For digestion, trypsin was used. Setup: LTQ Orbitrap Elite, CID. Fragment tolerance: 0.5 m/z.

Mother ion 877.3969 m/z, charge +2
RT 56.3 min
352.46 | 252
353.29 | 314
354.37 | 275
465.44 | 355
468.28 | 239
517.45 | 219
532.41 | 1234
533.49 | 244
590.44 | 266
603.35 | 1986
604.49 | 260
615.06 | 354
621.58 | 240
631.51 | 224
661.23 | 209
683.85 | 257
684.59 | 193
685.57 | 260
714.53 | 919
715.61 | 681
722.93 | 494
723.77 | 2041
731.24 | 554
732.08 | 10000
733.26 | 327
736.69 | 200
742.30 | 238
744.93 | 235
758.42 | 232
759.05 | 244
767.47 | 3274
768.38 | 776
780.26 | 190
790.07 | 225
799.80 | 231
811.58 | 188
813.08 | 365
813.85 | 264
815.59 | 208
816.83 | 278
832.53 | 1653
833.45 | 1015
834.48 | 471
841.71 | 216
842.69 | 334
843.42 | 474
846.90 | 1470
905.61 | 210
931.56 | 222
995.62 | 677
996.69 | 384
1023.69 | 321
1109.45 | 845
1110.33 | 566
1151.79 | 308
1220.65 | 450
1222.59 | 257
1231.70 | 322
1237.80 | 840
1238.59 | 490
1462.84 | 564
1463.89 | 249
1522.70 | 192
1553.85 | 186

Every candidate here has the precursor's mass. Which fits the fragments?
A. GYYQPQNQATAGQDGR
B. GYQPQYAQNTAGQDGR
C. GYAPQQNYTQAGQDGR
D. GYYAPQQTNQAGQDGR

Answer: C (GYAPQQNYTQAGQDGR). Matched ions (b and y): 8 for A, 7 for B, 16 for C and 9 for D.

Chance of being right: 0.99
Peak labels: 517.45 [b5+], 532.41 [y5+], 533.49 [y5+ 13C], 603.35 [y6+], 604.49 [y6+ 13C], 714.53 [y7-NH3+], 732.08 [y13++], 742.30 [b7-NH3+], 767.47 [y14++], 815.59 [y8-NH3+], 832.53 [y8+], 833.45 [y8+ 13C], 905.61 [b8-NH3+], 1023.69 [b9+], 1109.45 [y10+], 1110.33 [y10+ 13C], 1151.79 [b10+], 1220.65 [y11-NH3+], 1222.59 [b11+], 1237.80 [y11+], 1462.84 [y13+], 1463.89 [y13+ 13C], 1522.70 [b14+]